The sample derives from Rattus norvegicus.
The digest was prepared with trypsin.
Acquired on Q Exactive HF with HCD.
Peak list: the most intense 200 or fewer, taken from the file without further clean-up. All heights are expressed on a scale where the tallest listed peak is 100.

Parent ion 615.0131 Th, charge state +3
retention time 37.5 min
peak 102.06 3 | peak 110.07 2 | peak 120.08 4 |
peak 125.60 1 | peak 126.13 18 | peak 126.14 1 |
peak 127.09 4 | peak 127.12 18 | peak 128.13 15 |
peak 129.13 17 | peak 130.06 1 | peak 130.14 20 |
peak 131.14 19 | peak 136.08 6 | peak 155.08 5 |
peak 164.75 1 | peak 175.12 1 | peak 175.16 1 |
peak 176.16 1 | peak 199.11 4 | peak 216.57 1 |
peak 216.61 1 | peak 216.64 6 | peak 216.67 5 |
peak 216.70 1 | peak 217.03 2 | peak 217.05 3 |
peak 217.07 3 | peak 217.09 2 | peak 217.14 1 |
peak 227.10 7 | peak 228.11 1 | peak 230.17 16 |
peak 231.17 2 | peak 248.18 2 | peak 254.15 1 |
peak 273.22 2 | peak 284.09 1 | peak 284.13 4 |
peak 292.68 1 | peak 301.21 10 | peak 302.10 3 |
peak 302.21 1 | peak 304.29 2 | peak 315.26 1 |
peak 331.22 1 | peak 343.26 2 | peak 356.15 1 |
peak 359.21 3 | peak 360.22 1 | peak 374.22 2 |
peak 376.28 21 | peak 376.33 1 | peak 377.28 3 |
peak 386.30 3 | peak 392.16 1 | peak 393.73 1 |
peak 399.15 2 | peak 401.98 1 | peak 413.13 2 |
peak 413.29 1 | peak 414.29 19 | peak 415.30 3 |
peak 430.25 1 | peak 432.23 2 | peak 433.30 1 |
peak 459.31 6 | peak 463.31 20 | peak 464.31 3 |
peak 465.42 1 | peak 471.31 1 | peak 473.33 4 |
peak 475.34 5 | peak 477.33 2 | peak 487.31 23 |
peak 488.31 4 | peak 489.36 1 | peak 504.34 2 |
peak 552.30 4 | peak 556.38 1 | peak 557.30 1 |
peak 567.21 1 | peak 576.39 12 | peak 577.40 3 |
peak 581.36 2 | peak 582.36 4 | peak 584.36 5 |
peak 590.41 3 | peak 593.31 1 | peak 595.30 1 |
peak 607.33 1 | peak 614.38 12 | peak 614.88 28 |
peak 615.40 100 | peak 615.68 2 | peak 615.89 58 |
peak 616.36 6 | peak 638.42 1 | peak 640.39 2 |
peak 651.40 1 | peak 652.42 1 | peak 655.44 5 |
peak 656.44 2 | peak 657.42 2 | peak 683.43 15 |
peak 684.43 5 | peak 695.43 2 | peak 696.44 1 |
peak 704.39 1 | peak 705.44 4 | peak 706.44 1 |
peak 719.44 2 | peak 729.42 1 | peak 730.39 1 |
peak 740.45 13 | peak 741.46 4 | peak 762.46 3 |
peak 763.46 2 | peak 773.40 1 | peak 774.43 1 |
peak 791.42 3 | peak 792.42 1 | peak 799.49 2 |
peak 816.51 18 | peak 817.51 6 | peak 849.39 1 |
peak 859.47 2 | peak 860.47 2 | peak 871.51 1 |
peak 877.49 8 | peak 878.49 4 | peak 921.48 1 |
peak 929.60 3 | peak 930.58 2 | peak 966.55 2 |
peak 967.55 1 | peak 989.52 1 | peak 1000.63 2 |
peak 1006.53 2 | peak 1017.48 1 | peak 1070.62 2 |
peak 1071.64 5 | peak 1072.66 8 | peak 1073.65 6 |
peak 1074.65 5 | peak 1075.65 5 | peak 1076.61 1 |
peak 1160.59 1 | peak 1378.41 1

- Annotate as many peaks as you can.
  imm E = 102.06 | reporter ion = 126.13 | reporter ion = 127.12 | reporter ion = 128.13 | reporter ion = 129.13 | reporter ion = 130.14 | reporter ion = 131.14 | intact tag = 230.17 | intact tag 13C = 231.17 | internal PVG = 254.15 | internal EN[Deamidated]G-18 = 284.09 | internal GPE = 284.13 | internal EN[Deamidated]G = 302.10 | b2 = 374.22 | y1 = 376.28 | y1 13C = 377.28 | internal GPEN[Deamidated] = 399.15 | a3 = 459.31 | y2 = 463.31 | y2 13C = 464.31 | b3 = 487.31 | b3 13C = 488.31 | y8^2 = 552.30 | y3 = 576.39 | y3 13C = 577.40 | b4 = 584.36 | a5 = 655.44 | a5 13C = 656.44 | b5 = 683.43 | b5 13C = 684.43 | y4 = 705.44 | y4 13C = 706.44 | b6 = 740.45 | b6 13C = 741.46 | y5 = 762.46 | y5 13C = 763.46 | y6-18 = 859.47 | y6 = 877.49 | y6 13C = 878.49 | b8 = 966.55 | b8 13C = 967.55 | y7 = 1006.53 | y9 = 1160.59

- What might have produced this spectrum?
  1. [TMT6plex]-SGLPVGPEN[Deamidated]GELSK[TMT6plex] | high

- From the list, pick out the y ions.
  y1, y2, y3, y4, y5, y6, y7, y8 and y9.

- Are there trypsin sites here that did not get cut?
  It has none.